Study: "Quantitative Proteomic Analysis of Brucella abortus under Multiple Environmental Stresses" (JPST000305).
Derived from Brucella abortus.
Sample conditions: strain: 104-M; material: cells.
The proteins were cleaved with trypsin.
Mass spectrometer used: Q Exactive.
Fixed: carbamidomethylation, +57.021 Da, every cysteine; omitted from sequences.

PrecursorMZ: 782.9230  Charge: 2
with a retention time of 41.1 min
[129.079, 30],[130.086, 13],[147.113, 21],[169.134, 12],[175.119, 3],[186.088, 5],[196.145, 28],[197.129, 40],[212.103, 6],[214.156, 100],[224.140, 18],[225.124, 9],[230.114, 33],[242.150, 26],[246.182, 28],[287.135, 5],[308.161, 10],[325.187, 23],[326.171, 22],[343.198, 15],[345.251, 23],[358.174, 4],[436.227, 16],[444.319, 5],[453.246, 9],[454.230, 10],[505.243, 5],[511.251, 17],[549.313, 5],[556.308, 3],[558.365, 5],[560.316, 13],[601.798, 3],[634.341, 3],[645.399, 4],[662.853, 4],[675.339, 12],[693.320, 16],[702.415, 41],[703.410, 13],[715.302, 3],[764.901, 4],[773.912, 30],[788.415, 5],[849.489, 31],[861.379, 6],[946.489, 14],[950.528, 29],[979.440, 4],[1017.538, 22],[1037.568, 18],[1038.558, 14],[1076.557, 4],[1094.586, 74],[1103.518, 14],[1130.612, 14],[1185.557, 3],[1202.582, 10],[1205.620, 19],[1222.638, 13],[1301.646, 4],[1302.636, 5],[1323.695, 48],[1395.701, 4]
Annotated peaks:
y1: 147.11
y2: 246.18
y3: 345.25
y4: 444.32
y5: 558.37
y6: 645.40
y7: 702.42
y8: 849.49
y9: 950.53
y10: 1037.57
y11: 1094.59
y12: 1222.64
y13: 1323.70
b2: 242.15
b3: 343.20
y1-NH3: 130.09
y12-NH3: 1205.62
b2-H2O: 224.14
b2-NH3: 225.12
b3-H2O: 325.19
b3-NH3: 326.17
b4-H2O: 453.25
b4-NH3: 454.23
b5-NH3: 511.25
b11-H2O: 1103.52
b12-H2O: 1202.58
b13-H2O: 1301.65
b13-NH3: 1302.64
a2: 214.16
parent-H2O++: 773.91
int. QG: 186.09
int. TQ-H2O: 212.10
int. TQ: 230.11
int. TQG: 287.14
int. GSNV: 358.17
Leading candidate: QITQGSTFGSNVVVK (confidence 99%)
Formula: C68H113N19O23
Theoretical neutral mass: 1563.8257 Da
Precursor mass error: +3.7 ppm
Explained intensity: 70%
Source protein: HlyD family secretion protein (BruAb2_0846, Q577E6)
Position in protein: 355-369
Stretches of unproven order: Q1-I2